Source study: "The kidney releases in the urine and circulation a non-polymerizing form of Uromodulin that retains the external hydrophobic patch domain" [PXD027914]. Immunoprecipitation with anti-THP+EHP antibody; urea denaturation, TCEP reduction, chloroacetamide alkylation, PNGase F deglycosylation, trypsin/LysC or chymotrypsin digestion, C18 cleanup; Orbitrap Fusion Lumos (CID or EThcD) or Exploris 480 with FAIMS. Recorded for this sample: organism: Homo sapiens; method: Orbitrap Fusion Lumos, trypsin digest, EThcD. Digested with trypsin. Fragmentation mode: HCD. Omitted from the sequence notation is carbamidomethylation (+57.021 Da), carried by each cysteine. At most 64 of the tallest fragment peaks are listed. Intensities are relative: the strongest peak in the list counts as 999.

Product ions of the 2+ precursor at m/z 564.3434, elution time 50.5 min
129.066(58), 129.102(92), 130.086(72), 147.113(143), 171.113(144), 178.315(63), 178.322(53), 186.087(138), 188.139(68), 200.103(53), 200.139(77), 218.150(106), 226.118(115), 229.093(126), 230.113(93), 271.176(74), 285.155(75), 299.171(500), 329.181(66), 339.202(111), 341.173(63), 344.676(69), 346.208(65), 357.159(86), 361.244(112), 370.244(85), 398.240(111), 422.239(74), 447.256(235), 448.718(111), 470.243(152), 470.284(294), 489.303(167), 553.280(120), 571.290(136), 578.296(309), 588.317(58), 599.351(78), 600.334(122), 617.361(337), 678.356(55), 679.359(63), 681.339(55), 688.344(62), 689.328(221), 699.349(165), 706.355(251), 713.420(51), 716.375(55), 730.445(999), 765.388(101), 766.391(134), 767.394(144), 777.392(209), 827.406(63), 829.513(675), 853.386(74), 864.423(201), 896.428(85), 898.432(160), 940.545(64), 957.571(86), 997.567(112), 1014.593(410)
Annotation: 147.113 -> y1, 361.244 -> y3, 489.303 -> y4, 617.361 -> y5, 730.445 -> y6, 829.513 -> y7, 957.571 -> y8, 1014.593 -> y9, 171.113 -> b2, 299.171 -> b3, 398.240 -> b4, 129.102 -> y1-H2O, 130.086 -> y1-NH3, 599.351 -> y5-H2O, 600.334 -> y5-NH3, 713.420 -> y6-NH3, 940.545 -> y8-NH3, 470.284 -> y8-H2O++, 997.567 -> y9-NH3, 271.176 -> a3, 370.244 -> a4, 186.087 -> internal GQ, 230.113 -> internal QT, 285.155 -> internal GQV
Peptide matches: {"LGQVLQQTLK": 0.99}
Modifications: none; Formula: C50H90N14O15; Monoisotopic mass: 1126.6710 Da; Precursor error: +1.1 ppm; Bond coverage: 8 of 9; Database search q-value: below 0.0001; Measured neutral mass: 1126.672 Da